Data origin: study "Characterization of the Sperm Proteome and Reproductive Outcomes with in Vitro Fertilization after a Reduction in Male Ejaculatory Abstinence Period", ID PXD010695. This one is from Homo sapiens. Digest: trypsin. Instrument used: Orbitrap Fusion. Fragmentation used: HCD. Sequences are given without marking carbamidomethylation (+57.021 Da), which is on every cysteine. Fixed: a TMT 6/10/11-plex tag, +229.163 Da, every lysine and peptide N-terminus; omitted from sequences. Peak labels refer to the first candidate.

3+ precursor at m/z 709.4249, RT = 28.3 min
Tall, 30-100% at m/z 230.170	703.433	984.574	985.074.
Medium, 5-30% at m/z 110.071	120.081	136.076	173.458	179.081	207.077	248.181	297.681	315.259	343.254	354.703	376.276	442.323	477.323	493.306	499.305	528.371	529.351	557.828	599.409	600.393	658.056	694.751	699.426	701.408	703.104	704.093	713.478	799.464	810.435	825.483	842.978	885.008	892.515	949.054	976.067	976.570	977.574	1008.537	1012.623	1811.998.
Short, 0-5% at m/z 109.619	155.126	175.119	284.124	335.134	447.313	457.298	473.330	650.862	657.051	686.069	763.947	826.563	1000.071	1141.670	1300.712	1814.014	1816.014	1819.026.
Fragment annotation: no assignments
Best match: unknown